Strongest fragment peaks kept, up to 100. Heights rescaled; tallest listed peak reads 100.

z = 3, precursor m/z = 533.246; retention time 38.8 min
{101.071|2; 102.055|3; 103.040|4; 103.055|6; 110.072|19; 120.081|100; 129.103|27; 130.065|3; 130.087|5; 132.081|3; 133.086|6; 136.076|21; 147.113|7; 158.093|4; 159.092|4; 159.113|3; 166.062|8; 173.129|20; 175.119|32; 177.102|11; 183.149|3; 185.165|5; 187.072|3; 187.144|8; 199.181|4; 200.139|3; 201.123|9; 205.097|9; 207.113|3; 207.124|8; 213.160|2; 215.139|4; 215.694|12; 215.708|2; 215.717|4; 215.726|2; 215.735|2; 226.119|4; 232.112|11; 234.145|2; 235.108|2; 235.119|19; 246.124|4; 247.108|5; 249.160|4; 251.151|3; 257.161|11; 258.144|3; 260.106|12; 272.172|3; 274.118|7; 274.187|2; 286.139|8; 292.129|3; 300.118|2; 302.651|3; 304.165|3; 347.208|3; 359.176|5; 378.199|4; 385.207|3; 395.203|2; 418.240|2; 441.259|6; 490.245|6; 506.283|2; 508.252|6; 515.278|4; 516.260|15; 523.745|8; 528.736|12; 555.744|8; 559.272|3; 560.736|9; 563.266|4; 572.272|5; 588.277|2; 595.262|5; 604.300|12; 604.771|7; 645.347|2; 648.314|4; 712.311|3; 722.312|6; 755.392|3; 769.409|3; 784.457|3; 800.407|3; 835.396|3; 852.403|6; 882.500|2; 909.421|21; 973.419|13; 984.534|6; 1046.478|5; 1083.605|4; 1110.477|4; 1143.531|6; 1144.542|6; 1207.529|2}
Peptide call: FGSVPHGGFGM[+15.9949]GFER
Posterior probability: 0.99
PTMs: oxidation on M11
Explained intensity: 41%
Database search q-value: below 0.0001
Precursor neutral mass: 1596.716 Da
Stretches of unproven order: F1-G2, G7-F9, G10-M11
Peak assignments: 102.06 imm E | 110.07 imm H | 120.08 imm F | 158.09 y1-NH3 | 175.12 y1 | 177.10 a2 | 205.10 b2 | 226.12 y3^2 | 274.12 b3-H2O | 292.13 b3 | 304.17 y2 | 490.25 y4-H2O | 508.25 y4 | 523.75 y10-CH4SO^2 | 555.74 y10^2 | 595.26 y11-H2O^2 | 648.31 y6-CH4SO | 712.31 y6 | 852.40 y8-CH4SO | 909.42 y9-CH4SO | 973.42 y9 | 1046.48 y10-CH4SO | 1110.48 y10 | 1143.53 y11-CH4SO | 1144.54 y11-CH4SO M+1 | 1207.53 y11

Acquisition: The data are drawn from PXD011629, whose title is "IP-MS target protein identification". The sample: material: SDS-PAGE gel band of immunoprecipitate; treatment: immunoprecipitation with monoclonal antibody; extract: antibody pull-down, in-gel digest. Proteins were subjected to digestion with trypsin. Spectra were acquired by HCD fragmentation.